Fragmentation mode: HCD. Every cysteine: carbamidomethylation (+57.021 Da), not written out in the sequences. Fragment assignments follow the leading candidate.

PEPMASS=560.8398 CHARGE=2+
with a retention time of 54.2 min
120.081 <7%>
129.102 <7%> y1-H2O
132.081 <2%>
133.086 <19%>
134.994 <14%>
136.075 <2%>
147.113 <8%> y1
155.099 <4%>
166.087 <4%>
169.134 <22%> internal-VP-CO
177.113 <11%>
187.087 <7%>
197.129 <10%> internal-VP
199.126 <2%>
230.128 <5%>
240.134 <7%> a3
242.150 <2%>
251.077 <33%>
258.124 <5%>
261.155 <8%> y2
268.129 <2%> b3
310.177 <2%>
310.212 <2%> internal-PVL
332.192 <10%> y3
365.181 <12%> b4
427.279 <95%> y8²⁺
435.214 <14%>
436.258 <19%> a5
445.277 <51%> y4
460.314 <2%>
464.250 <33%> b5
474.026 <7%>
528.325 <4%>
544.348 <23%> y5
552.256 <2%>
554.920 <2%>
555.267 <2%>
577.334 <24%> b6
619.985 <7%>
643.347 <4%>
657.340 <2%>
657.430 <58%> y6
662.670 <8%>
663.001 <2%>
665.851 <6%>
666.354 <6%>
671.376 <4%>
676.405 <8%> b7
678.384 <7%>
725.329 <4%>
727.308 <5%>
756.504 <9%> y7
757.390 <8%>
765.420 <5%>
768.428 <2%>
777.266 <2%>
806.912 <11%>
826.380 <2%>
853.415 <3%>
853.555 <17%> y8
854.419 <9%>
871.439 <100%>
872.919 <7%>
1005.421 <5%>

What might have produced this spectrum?
[Gln->pyro-Glu]-QGVPVLVLANK, probability 99%

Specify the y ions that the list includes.
y1, y2, y3, y4, y5, y6, y7 and y8.